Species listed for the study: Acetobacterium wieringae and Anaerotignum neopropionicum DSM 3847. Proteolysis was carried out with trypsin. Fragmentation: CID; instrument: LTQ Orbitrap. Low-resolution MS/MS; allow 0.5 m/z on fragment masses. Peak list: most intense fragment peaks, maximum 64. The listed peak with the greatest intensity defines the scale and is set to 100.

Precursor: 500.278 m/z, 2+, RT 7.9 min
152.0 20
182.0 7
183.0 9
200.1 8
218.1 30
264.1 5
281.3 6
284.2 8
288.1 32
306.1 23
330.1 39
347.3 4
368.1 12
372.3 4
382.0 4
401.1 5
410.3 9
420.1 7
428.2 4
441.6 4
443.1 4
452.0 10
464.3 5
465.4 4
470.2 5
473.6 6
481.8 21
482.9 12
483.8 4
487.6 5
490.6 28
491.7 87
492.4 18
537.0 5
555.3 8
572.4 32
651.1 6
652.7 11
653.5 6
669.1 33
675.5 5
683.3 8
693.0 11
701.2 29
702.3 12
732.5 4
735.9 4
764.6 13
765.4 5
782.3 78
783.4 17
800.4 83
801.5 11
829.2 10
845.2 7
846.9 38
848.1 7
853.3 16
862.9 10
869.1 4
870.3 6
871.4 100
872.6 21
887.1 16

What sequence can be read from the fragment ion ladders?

The 2+ precursor at m/z 500.278 corresponds to a neutral mass of 998.541 Da.

Start at 19.018 (water plus a proton) and follow the y series from the C-terminus:
y2 218.1: +199.1 = a gap that may be A + K/Q (this step gives no order)
y3 347.3: +129.2 = E
y(n) 572.4: +225.1 = a gap that may be K/Q + P (this step gives no order)
y(n) 701.2: +128.8 = E
y(n) 800.4: +99.2 = V
y(n) 871.4: +71.0 = A
Taking the last y ion from MH+ leaves 128.1 = K/Q

b series | from N-terminus | start H+ (1.007):
b2 200.1: +199.1 = a gap that may be A + K/Q (this step gives no order)
b4 428.2: +228.1 = a gap that may be D + L/I, or E + V, or M + P, or N + N (this step gives no order)
b(n) 653.5: +225.3 = a gap that may be K/Q + P (this step gives no order)
b(n) 782.3: +128.8 = E
b(n) 853.3: +71.0 = A
Final b -> MH+ less water: 128.2 = K/Q

The steps fix (K/Q)AVE<gap 225.3>EA(K/Q), where a mass stands for residues that they leave open.

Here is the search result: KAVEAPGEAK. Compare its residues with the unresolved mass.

APG weighs 225.111, for the gap of 225.3.
Its calculated mass is 998.540 Da, and the precursor gives 998.541.

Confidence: 99%
Labelled peaks: y9 = 871.4 | prec-18^2 = 491.7 | y8 = 800.4 | b8 = 782.3 | y3-17 = 330.1 | y6 = 572.4 | y2 = 218.1 | y7 = 701.2 | y9 13C = 872.6 | b8 13C = 783.4 | b9 = 853.3 | y7 13C = 702.3 | y8 13C = 801.5 | b4-18 = 410.3 | b2-17 = 183.0 | b2 = 200.1 | y7-18 = 683.3 | y6-17 = 555.3 | b2-18 = 182.0 | b3-18 = 281.3 | b7 = 653.5 | y3 = 347.3 | b4 = 428.2